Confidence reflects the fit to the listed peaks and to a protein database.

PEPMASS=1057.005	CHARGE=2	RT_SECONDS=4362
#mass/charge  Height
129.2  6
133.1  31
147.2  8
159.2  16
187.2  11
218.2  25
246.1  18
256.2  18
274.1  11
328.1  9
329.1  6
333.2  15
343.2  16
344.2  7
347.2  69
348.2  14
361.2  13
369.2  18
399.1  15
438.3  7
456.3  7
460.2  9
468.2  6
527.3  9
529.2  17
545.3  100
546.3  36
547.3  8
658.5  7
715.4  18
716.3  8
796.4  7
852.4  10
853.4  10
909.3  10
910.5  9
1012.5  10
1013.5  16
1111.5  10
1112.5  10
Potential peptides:
- SVC[+57.0215]ISINEVVC[+57.0215]HGIPDDAK (0.99)
Formula: C88H145N25O31S2
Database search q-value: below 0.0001
Residues whose order the peaks leave open: S5-V9, P15-D16
Explained peaks: y5 (545.3) | b3 (347.2) | y5 M+1 (546.3) | y2 (218.2) | y7 (715.4) | b5-18 (529.2) | a2 (159.2) | y18(2+) (1013.5) | y3 (333.2) | b2 (187.2) | y9 (1012.5) | y10 (1111.5) | y8 (852.4) | y5-18 (527.3) | b4 (460.2) | y1 (147.2) | y7 M+1 (716.3) | y6 (658.5) | y1-18 (129.2)

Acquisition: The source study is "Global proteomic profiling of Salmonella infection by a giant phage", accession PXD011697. Recorded for this sample: organism: Salmonella enterica serovar Typhimurium; material: cells; medium: M9CA medium with glucose. Digested with trypsin. Recorded on Orbitrap Fusion Lumos. Expect fragment mass errors of up to 0.5 m/z.